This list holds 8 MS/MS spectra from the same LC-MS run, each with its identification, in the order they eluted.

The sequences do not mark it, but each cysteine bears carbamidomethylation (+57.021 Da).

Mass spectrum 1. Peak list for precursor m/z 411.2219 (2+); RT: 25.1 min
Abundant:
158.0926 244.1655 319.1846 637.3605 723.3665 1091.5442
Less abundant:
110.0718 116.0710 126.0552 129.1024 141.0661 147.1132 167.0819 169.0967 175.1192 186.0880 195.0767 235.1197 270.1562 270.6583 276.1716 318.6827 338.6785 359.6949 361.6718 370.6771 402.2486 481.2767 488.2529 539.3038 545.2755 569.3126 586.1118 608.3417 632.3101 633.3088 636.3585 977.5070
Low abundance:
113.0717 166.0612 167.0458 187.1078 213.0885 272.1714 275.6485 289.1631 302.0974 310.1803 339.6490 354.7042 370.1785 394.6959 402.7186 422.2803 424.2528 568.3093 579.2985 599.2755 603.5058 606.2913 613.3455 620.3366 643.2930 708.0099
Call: NAPHLNR
Reliability: 98%
Other possibilities: -
Chemical formula: C34H56N14O10
Error: -1.4 ppm
Bond coverage: 5 of 6
Precursor neutral mass: 820.429 Da
Order not fixed by the main ion series: N1-A2
Assignments: Imm-H = 110.0718, a2 = 158.0926, y1 = 175.1192, b2 = 186.0880, y4^2 = 270.1562, y2 = 289.1631, y5^2 = 318.6827, y3 = 402.2486, y4 = 539.3038, y5 = 636.3585

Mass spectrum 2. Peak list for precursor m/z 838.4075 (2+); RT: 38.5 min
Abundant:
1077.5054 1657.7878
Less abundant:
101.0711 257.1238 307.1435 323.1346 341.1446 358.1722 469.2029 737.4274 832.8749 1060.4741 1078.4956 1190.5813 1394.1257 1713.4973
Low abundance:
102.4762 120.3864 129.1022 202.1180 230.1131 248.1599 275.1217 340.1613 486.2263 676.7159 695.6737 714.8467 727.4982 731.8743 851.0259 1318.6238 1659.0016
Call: QTQQINESQEELTK
Reliability: 90%
Other possibilities: -
Chemical formula: C68H114N20O29
Error: -3.3 ppm
Bond coverage: 5 of 13
Precursor neutral mass: 1674.800 Da
Order not fixed by the main ion series: Q1-T2, N6-L12, T13-K14
Assignments: a1 = 101.0711, y1-18 = 129.1022, a2 = 202.1180, b2 = 230.1131, y2 = 248.1599, QQ internal = 257.1238, b3-18 = 340.1613, b3-17 = 341.1446, b3 = 358.1722, b4-17 = 469.2029, b4 = 486.2263, y12-18^2 = 714.8467, y9-17 = 1060.4741, y9 = 1077.5054, y10 = 1190.5813

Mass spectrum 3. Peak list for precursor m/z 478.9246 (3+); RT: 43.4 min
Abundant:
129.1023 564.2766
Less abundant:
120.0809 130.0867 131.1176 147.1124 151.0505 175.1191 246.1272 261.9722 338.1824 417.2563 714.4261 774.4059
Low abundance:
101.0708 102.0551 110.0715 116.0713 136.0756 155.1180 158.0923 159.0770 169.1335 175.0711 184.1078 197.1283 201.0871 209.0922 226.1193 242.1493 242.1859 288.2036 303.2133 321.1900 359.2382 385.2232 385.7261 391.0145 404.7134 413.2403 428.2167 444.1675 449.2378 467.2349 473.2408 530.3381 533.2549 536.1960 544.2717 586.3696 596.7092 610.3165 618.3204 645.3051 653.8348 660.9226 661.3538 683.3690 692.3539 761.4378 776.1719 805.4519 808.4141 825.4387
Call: KAELNAFKDEAAK
Reliability: 90%
Other possibilities: -
Chemical formula: C63H103N17O21
Error: +0.4 ppm
Bond coverage: 6 of 12
Precursor neutral mass: 1433.752 Da
Order not fixed by the main ion series: E3-A6, D9-A12
Assignments: Imm-E = 102.0551, Imm-F = 120.0809, y1-18 = 129.1023, y1-17 = 130.0867, y1 = 147.1124, y7^2 = 404.7134, p-17^3 = 473.2408, y5 = 533.2549, b6-17 = 610.3165, y11^2 = 618.3204, y12^2 = 653.8348, y6 = 661.3538, b7 = 774.4059, y7 = 808.4141

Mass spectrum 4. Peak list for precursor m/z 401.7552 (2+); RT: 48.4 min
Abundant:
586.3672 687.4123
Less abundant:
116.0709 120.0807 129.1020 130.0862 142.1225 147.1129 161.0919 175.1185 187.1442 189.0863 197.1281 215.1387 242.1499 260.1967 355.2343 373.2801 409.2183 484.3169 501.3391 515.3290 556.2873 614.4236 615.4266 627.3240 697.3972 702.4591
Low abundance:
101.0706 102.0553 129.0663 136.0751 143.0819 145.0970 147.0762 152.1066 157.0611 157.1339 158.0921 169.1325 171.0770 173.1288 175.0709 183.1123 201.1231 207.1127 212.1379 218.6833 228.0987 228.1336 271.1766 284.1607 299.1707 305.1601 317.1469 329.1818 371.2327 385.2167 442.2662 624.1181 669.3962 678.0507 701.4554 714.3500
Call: TSIQLLK
Reliability: 99%
Other possibilities: -
Chemical formula: C36H67N9O11
Error: -0.2 ppm
Bond coverage: 6 of 6
Precursor neutral mass: 801.496 Da
Order not fixed by the main ion series: none
Assignments: Imm-Q = 101.0706, y1-18 = 129.1020, y1-17 = 130.0862, y1 = 147.1129, a2 = 161.0919, b2-18 = 171.0770, b2 = 189.0863, y2 = 260.1967, b3-18 = 284.1607, SIQ internal = 329.1818, IQL internal = 355.2343, y3 = 373.2801, SIQL internal = 442.2662, y4-17 = 484.3169, y4 = 501.3391, y5 = 614.4236, y6 = 701.4554

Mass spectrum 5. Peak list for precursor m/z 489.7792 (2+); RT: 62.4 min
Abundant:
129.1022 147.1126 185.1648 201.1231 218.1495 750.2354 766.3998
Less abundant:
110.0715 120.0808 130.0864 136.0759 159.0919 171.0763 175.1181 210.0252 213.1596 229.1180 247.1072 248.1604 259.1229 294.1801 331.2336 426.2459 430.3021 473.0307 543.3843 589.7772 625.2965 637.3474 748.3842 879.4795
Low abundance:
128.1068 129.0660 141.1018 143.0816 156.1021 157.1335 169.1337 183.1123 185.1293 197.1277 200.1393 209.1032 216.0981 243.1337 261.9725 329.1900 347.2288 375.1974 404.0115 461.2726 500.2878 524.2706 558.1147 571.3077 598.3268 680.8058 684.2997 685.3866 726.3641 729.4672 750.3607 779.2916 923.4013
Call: VIELFETK
Reliability: 99%
Other possibilities: -
Chemical formula: C46H75N9O14
Error: +0.5 ppm
Bond coverage: 5 of 7
Precursor neutral mass: 977.544 Da
Order not fixed by the main ion series: E3-L4, F5-E6
Assignments: Imm-F = 120.0808, y1-18 = 129.1022, y1-17 = 130.0864, y1 = 147.1126, a2 = 185.1648, b2 = 213.1596, y2 = 248.1604, y4 = 524.2706, y6-18 = 748.3842, y6 = 766.3998, y7 = 879.4795

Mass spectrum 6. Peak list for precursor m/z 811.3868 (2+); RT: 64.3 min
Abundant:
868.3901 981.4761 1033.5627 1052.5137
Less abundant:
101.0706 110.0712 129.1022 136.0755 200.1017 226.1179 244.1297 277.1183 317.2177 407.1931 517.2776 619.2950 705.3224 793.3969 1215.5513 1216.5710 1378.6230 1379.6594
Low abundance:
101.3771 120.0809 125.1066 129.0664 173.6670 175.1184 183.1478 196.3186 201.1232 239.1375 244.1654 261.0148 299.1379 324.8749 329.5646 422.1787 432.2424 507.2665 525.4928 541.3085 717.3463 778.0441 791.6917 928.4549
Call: DKYYALYSWQER
Reliability: 98%
Other possibilities: -
Chemical formula: C76H104N18O22
Error: +1.1 ppm
Bond coverage: 7 of 11
Precursor neutral mass: 1620.759 Da
Order not fixed by the main ion series: D1-K2, S8-E11
Assignments: Imm-Q = 101.0706, Imm-Y = 136.0755, y1 = 175.1184, b2-18 = 226.1179, b2 = 244.1297, b3 = 407.1931, y5 = 705.3224, y6 = 868.3901, y7 = 981.4761, y8 = 1052.5137, y10 = 1378.6230

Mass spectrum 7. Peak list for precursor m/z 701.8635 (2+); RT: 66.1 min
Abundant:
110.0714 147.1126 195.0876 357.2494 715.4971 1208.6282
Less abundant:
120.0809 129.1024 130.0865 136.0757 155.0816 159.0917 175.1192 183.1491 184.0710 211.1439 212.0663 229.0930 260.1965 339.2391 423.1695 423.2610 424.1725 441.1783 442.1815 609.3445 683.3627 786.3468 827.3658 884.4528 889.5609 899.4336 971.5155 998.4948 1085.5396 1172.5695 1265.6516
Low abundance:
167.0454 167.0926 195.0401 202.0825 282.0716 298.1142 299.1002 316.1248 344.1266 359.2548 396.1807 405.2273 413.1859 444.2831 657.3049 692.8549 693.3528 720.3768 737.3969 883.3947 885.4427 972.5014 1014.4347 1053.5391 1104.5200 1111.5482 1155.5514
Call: HGPIVLEMSTYR
Reliability: 99%
Other possibilities: -
Chemical formula: C62H99N17O18S
Error: +3.5 ppm
Bond coverage: 7 of 11
Precursor neutral mass: 1401.712 Da
Order not fixed by the main ion series: P3-I4, M8-Y11
Assignments: Imm-H = 110.0714, Imm-Y = 136.0757, a2 = 167.0926, y1 = 175.1192, b2 = 195.0876, b4 = 405.2273, y5 = 657.3049, p-18^2 = 692.8549, p-17^2 = 693.3528, y6 = 786.3468, y7 = 899.4336, y8 = 998.4948, y10 = 1208.6282, y11 = 1265.6516
Probable co-eluting peptide: NNSNSFQWYLK (2+), giving y1 = 147.1126, b2 = 229.0930, y2 = 260.1965, b3 = 316.1248, y3 = 423.2610, y4 = 609.3445, y5 = 737.3969, y8 = 1085.5396, y9 = 1172.5695

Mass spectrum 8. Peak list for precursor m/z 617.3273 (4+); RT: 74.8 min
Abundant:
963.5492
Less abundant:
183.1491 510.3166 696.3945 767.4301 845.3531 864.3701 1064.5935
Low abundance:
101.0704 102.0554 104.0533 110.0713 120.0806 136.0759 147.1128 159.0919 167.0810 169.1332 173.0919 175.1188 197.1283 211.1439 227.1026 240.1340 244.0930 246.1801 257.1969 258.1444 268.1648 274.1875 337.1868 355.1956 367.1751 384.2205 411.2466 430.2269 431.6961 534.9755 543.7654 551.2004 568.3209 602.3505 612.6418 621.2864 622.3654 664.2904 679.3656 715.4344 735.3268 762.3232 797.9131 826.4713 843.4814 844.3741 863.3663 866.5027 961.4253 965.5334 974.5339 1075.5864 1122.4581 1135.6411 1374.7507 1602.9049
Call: NEKYEAEPLGSLATPVAWVHVR
Reliability: 99%
Other possibilities: -
Chemical formula: C112H172N30O33
Error: +4.0 ppm
Bond coverage: 15 of 21
Precursor neutral mass: 2465.280 Da
Order not fixed by the main ion series: N1-E2, K3-E5, L9-L12
Assignments: Imm-E = 102.0554, Imm-H = 110.0713, Imm-Y = 136.0759, Imm-W = 159.0919, PV-28 internal = 169.1332, AT internal = 173.0919, y1 = 175.1188, PL-28 internal = 183.1491, PV internal = 197.1283, PL internal = 211.1439, EP internal = 227.1026, EK-18 internal = 240.1340, b2 = 244.0930, EK internal = 258.1444, PLG internal = 268.1648, y2 = 274.1875, PLGS internal = 355.1956, y6^2 = 384.2205, y3 = 411.2466, y4 = 510.3166, y15^3 = 534.9755, y10^2 = 568.3209, b5 = 664.2904, y5-17 = 679.3656, y5 = 696.3945, b6 = 735.3268, y6 = 767.4301, b7 = 864.3701, y7 = 866.5027, b8 = 961.4253, y8 = 963.5492, y9 = 1064.5935, y10 = 1135.6411, y13-18 = 1374.7507, y15 = 1602.9049

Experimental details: organism=Drosophila melanogaster. Sperm in LDS buffer with reducing agent, 1D SDS-PAGE, in-gel trypsin digestion; nano C18 EASY-spray column, 120 min acetonitrile gradient; Q Exactive, data-dependent Top 20 MS/MS. Sample conditions: strain: w1118; material: sperm from seminal vesicles; time: 7 days old; medium: cornmeal medium. Proteolytic enzyme: trypsin. For these measurements the instrument was Q Exactive.